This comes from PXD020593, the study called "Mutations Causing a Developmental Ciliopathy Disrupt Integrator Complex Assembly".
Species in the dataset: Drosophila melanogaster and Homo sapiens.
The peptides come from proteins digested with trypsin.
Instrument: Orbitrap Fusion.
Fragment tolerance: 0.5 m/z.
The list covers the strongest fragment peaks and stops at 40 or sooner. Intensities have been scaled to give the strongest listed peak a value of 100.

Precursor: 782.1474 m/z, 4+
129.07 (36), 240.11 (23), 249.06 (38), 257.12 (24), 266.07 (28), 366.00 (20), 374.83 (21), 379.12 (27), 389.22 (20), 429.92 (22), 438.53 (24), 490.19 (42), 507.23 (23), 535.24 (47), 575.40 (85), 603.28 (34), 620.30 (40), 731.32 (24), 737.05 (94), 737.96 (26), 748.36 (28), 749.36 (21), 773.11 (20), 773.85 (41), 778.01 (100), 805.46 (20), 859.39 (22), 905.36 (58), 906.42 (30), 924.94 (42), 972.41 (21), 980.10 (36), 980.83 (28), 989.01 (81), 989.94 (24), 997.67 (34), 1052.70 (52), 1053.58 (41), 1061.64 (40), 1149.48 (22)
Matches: {"QHLQLQQQQQQQHPPEPFGGQQPYKK": "99%"}
Modifications: none; Chemical formula: C138H209N43O41; Calculated monoisotopic mass: 3124.5591 Da; Share of listed intensity explained: 70%; Bonds covered: 13 of 25; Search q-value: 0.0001
Marked peaks:
129.07 36 y1-H2O
240.11 23 unassigned
249.06 38 b2-NH3
257.12 24 y2-H2O
266.07 28 b2
366.00 20 unassigned
374.83 21 b6++
379.12 27 b3
389.22 20 unassigned
429.92 22 unassigned
438.53 24 unassigned
490.19 42 b4-NH3
507.23 23 b4
535.24 47 y4
575.40 85 y10++
603.28 34 b5-NH3
620.30 40 b5
731.32 24 b6-NH3
737.05 94 y13++
737.96 26 unassigned
748.36 28 b6
749.36 21 unassigned
773.11 20 unassigned
773.85 41 unassigned
778.01 100 unassigned
805.46 20 y14++
859.39 22 b7-NH3
905.36 58 y8
906.42 30 y8 isotope
924.94 42 b15++
972.41 21 unassigned
980.10 36 b16-H2O++
980.83 28 unassigned
989.01 81 b16++
989.94 24 unassigned
997.67 34 y17++
1052.70 52 y9 or y18-H2O++
1053.58 41 unassigned
1061.64 40 y18++
1149.48 22 y10